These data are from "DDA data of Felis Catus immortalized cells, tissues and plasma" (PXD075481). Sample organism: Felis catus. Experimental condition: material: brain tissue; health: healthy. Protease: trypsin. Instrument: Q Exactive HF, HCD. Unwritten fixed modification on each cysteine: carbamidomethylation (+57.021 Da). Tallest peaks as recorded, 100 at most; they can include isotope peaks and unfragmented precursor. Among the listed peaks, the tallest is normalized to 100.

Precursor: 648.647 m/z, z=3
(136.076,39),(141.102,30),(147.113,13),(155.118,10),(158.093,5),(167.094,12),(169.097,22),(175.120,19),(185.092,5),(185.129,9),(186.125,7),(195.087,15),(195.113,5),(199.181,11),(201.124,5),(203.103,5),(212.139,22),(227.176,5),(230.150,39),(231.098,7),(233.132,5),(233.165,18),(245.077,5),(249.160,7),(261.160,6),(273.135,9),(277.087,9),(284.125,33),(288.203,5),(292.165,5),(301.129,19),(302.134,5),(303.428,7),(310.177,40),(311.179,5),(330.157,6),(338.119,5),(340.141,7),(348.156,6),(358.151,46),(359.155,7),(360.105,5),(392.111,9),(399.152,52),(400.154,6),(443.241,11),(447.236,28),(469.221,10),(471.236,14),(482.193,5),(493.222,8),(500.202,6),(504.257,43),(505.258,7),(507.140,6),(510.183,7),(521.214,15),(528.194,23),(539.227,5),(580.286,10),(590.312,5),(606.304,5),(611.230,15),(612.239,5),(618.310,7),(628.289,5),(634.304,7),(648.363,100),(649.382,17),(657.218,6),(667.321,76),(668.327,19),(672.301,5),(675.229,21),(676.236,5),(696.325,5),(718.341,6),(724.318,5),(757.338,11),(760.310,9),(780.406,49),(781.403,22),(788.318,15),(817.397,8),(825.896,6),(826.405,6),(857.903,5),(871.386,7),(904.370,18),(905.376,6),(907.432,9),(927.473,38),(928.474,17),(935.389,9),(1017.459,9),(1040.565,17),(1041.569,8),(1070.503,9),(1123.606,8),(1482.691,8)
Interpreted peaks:
| m/z | ion |
|---|---|
| 147.113 | y1 |
| 310.177 | y2 |
| 447.236 | y3 |
| 504.257 | y4 |
| 667.321 | y5 |
| 780.406 | y6 |
| 927.473 | y7 |
| 1040.565 | y8 |
| 230.150 | b2 |
| 628.289 | b6 |
| 757.338 | b7 |
| 904.370 | b8 |
| 1017.459 | b9 |
| 292.165 | y2-18 |
| 1482.691 | y12-64 |
| 212.139 | b2-18 |
| 284.125 | internal PAD |
| 358.151 | internal YGH |
| 360.105 | internal DDE |
| 392.111 | internal DEM(ox) |
| 399.152 | internal PADD |
| 471.236 | internal IYGH |
| 507.140 | internal DDEM(ox) |
| 521.214 | internal YGHY |
| 528.194 | internal PADDE |
| 675.229 | internal PADDEM(ox) |
| 136.076 | immonium Y |
| 311.179 | y2 13C |
| 359.155 | internal YGH 13C |
| 400.154 | internal PADD 13C |
| 505.258 | y4 13C |
| 668.327 | y5 13C |
| 676.236 | internal PADDEM(ox) 13C |
| 781.403 | y6 13C |
| 905.376 | b8 13C |
| 928.474 | y7 13C |
| 1041.569 | y8 13C |
Sequence: TKPADDEM(ox)LFIYGHYK [99%]
Calculated monoisotopic mass: 1942.9135 Da
Bonds covered: 11 of 15
Precursor neutral mass: 1942.919 Da
Residues whose order the peaks leave open: T1-K2, P3-D6